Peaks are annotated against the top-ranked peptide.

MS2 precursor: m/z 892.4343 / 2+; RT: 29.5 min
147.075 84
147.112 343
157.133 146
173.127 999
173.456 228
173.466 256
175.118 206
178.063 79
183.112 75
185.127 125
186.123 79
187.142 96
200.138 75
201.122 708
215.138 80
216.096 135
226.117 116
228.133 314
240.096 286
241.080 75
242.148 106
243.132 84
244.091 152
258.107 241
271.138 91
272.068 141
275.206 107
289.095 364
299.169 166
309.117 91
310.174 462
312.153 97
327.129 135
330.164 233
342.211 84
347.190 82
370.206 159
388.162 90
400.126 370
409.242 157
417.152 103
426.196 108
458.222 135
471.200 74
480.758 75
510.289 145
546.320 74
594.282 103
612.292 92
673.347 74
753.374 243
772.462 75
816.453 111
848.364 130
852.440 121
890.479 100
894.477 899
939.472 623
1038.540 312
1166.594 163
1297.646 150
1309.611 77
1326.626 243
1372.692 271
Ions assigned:
- y1, 147.112
- y2, 310.174
- y3, 409.242
- y4, 510.289
- y6, 753.374
- y7, 852.440
- y8, 939.472
- y9, 1038.540
- y10, 1166.594
- y11, 1326.626
- b2, 201.122
- b3, 330.164
- b4, 458.222
- y11-NH3, 1309.611
- b2-H2O, 183.112
- b3-H2O, 312.153
- a2, 173.127
- int QV-CO, 200.138
- int NE-CO, 216.096
- int QV, 228.133
- int EQ-H2O, 240.096
- int NE, 244.091
- int EQ, 258.107
- int QC(cam), 289.095
- int C(cam)QV, 388.162
- int QC(cam)Q, 417.152
Hits:
1. TVEQC(cam)QVSVNETVYK: 99%
Molecular formula: C75H122N20O28S
Intensity explained: 56%
Bond coverage: 12 of 14
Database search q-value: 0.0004
Measured neutral mass: 1782.854 Da
Residues whose order the peaks leave open: T1-V2, N10-E11

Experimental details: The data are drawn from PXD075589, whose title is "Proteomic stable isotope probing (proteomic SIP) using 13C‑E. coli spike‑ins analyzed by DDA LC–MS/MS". Sample details: organism: mouse gut microbiome with Escherichia coli spike-in; material: feces peptides spiked with E. coli peptides; treatment: 13C-labeled E. coli peptide spike-in; dose: 50 atom% 13C. The enzyme used for digestion was trypsin. MS instrument: Orbitrap Fusion | fragmentation: HCD.